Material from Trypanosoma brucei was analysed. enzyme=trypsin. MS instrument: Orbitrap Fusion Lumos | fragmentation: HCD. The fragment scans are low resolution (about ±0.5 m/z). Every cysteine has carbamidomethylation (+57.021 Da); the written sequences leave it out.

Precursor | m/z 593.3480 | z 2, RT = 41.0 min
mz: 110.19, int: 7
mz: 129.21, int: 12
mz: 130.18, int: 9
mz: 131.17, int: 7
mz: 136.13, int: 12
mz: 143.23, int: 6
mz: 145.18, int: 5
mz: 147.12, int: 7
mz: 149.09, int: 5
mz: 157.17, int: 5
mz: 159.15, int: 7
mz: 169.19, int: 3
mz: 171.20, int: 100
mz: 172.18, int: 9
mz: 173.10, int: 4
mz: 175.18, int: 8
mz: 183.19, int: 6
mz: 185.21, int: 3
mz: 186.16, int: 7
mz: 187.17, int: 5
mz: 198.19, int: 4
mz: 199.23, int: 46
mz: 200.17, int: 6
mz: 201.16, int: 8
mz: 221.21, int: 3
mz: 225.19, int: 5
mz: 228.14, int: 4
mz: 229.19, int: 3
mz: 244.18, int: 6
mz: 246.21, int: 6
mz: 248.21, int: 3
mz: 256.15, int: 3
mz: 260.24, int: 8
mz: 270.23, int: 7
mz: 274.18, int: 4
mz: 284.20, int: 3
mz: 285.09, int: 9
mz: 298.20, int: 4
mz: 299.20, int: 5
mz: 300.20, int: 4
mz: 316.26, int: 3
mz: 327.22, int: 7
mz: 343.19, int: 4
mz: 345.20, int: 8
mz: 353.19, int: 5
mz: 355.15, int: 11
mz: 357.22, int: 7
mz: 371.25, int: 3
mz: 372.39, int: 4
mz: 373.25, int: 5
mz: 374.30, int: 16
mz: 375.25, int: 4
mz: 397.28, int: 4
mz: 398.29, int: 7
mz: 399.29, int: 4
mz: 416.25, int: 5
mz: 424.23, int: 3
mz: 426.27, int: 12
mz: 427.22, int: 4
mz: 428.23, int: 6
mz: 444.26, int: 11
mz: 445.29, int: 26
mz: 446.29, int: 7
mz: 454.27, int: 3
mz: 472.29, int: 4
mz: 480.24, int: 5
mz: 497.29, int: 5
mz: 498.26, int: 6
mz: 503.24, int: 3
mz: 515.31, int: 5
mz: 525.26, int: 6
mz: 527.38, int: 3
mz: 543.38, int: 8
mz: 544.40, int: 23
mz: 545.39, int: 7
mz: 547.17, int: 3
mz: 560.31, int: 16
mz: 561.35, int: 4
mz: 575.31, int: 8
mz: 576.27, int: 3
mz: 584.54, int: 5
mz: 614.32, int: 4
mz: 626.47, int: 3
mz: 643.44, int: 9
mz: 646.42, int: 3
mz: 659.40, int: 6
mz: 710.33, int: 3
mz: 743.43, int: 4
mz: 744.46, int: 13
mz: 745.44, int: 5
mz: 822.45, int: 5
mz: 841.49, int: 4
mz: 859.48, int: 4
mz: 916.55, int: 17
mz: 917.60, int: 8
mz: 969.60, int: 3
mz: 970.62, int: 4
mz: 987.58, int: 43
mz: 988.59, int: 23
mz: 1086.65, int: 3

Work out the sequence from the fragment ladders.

Given a precursor m/z of 593.3480 and a charge of 2+, the neutral mass equals 1184.681 Da.

y series, reading in from the C-terminus, initial value water plus a proton (19.018):
y1 147.12: +128.10 = K/Q
y2 260.24: +113.12 = L/I
y3 374.30: +114.06 = N
y4 445.29: +70.99 = A
y5 544.40: +99.11 = V
y6 643.44: +99.04 = V
y7 744.46: +101.02 = T
y8 859.48: +115.02 = D
y9 916.55: +57.07 = G
y10 987.58: +71.03 = A
y11 1086.65: +99.07 = V
Step from the final y ion to the whole peptide (MH+): 99.04 = V

b series, N-terminal residue first, counted from a proton (1.007):
b2 199.23: +198.22 = a mass that would fit P + T, or V + V
b3 270.23: +71.00 = A
b4 327.22: +56.99 = G
b6 543.38: +216.16 = a mass that would fit D + T, or E + S

The match is VVAGDTVVANLK (calculated mass 1184.676 Da). These steps cannot tell L from I or K from Q.

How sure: firm, 99%
Identified fragments:
y_1 +K	147.12
y_2 +L	260.24
y_3 +N	374.30
y_4 +A	445.29
y_5 +V	544.40
y_6 +V	643.44
y_7 +T	744.46
y_8 +D	859.48
y_9 +G	916.55
y_10 +A	987.58
y_11 +V	1086.65
b_2 +VV	199.23
b_3 +A	270.23
b_4 +G	327.22
b_6 +DT	543.38
y_1-H2O	129.21
y_3-NH3	357.22
y_5-NH3	527.38
y_6-NH3	626.47
y_8-H2O	841.49
y_10-H2O	969.60
b_5-H2O	424.23
b_6-H2O	525.26
a_2	171.20
a_4	299.20
y_3 13C	375.25
y_4 13C	446.29
y_5 13C	545.39
y_7 13C	745.44
y_9 13C	917.60
y_10 13C	988.59